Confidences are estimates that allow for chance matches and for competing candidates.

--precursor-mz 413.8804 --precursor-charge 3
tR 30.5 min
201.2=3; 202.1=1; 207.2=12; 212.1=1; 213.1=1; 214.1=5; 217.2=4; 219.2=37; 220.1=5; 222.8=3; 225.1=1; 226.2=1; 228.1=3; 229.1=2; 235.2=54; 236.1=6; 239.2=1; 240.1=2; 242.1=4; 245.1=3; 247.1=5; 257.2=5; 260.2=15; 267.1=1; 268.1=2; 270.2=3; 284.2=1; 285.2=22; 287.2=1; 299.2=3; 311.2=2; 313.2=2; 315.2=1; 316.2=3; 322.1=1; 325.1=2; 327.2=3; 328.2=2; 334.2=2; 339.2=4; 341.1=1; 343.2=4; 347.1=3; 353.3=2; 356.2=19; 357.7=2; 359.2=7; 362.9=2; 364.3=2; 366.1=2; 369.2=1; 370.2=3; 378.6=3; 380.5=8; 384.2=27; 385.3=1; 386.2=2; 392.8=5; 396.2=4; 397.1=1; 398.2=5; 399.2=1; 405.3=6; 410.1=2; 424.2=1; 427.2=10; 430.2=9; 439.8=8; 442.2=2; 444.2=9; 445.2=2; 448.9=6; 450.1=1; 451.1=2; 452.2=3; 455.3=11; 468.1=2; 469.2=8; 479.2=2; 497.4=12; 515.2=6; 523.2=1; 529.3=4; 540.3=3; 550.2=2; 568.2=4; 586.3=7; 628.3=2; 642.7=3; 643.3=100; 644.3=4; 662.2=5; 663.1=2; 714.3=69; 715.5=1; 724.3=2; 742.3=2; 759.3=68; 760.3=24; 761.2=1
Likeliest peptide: FVPHPFAPGDR - good, 95%
Formula: C59H82N16O14 | Theoretical neutral mass: 1238.6196 Da | Precursor mass error: -0.2 ppm | Bond coverage: 6 of 10 | From protein: Plipastatin synthase subunit C (ppsC, P39847) | Residues: 1864-1874 | Organism: Bacillus subtilis | Observed mass: 1238.619 Da | Residues the ladder does not order: F1-V2, P3-H4, G9-R11
Marked peaks: 347.1 [y3], 444.2 [y4], 515.2 [y5], 662.2 [y6], 759.3 [y7], 497.4 [y9^2+], 247.1 [b2], 427.2 [y4-17], 219.2 [a2], 316.2 [a3], 445.2 [y4 isotope], 663.1 [y6 isotope], 760.3 [y7 isotope]

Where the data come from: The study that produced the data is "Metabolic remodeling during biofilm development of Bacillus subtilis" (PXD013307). The biological source of the sample is Bacillus subtilis subsp. subtilis NCIB 3610 = ATCC 6051 = DSM 10. Sample details: strain: NCIB 3610; material: pellicle biofilm cells; time: 28 h. Cleavage enzyme: trypsin. Precursors were fragmented using HCD. Fragment tolerance: 0.5 m/z.